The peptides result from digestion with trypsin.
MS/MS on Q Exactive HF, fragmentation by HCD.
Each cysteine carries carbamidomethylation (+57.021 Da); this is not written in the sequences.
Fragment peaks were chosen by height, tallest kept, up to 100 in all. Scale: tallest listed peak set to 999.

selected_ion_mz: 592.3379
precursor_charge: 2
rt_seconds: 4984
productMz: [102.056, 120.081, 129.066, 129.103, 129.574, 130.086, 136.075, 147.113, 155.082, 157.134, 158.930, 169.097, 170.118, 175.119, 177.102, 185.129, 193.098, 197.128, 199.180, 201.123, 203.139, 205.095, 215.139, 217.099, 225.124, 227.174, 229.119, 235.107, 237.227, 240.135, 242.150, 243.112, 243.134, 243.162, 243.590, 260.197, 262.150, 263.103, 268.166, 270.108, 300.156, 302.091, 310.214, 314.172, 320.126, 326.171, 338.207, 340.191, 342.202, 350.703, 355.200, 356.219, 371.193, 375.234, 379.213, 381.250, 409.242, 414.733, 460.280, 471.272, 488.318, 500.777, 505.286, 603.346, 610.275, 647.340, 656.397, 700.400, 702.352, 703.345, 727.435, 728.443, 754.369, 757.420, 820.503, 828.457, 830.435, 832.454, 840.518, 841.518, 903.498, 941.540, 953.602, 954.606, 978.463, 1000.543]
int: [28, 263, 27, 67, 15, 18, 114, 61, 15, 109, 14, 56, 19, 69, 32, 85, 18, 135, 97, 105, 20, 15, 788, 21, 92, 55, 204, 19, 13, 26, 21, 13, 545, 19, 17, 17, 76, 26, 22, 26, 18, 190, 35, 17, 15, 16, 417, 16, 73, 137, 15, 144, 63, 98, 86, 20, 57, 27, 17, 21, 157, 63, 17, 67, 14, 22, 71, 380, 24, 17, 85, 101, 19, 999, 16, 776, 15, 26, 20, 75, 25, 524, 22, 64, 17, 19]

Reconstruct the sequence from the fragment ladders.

The neutral mass of the precursor (m/z 592.3379, 2+) is 1182.661 Da.

With water plus a proton (19.018) as the starting point, the y ladder from the C-terminus reads:
y1 175.119: +156.101 = R
y2 262.150: +87.031 = S
y3 375.234: +113.084 = L/I
y4 488.318: +113.084 = L/I
y5 603.346: +115.028 = D
y6 700.400: +97.054 = P
y7 757.420: +57.020 = G
y8 828.457: +71.037 = A
y9 941.540: +113.083 = L/I
Final y -> MH+: 242.13 = tentatively E + L/I, or K + N, order unknown

b series, reading in from the N-terminus, initial value a proton (1.007):
b2 243.134: +242.127 = tentatively E + L/I, or K + N, order unknown
b3 356.219: +113.085 = L/I

Partial sequence: <242.127>LAGPDLLSR. L = Leu or Ile.

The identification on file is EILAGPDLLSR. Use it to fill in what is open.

EI accounts for the 242.127 gap (calc. 242.127).
The whole peptide comes to 1182.661 Da, against 1182.661 measured.

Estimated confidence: confident, 99%
What each peak is:
mz,ion
102.056,a1
129.066,int AG
155.082,int GP
157.134,int LA-CO
175.119,y1
185.129,int LA
199.180,int IL-CO
201.123,int LS
215.139,a2
225.124,b2-H2O
227.174,int IL
229.119,int DL
242.150,int LAG
243.134,b2
262.150,y2
270.108,int GPD
326.171,int PDL
338.207,b3-H2O
342.202,int DLL
350.703,y6++
356.219,b3
375.234,y3
379.213,y7++
409.242,b4-H2O
414.733,y8++
471.272,y9++
488.318,y4
603.346,y5
700.400,y6
757.420,y7
828.457,y8
941.540,y9